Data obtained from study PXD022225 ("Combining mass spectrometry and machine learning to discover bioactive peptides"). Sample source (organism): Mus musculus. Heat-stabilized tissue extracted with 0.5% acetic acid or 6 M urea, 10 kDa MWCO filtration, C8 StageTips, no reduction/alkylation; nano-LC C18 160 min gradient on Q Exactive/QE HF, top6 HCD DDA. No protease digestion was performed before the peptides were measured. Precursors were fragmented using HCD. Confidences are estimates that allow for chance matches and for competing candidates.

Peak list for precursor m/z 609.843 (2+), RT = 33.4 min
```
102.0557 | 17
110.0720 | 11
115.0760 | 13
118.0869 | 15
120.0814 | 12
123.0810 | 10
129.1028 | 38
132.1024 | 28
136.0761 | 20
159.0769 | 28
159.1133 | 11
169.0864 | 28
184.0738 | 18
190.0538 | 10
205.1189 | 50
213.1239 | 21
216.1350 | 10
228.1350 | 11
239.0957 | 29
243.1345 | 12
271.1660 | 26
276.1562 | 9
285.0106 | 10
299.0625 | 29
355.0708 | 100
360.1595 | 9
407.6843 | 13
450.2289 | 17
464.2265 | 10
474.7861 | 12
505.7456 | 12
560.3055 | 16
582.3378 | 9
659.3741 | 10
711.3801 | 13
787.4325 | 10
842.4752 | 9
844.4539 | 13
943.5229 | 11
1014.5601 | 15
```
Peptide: SKTSGVVQGVASV
Match probability: 99%
Elemental formula: C51H91N15O19; Calculated mass: 1217.6616 Da; Bonds covered: 8 of 12; From protein: Beta-synuclein (Sncb, Q91ZZ3); Location: 42-54; Species: Mus musculus; Order taken from the database: S1-K2, T3-V6
Matched peaks: 205.1189: y2, 560.3055: b6, 118.0869: y1, 1014.5601: b11, 844.4539: b9, 943.5229: b10, 228.1350: int GVA, 216.1350: b2, 787.4325: b8, 659.3741: b7, 276.1562: y3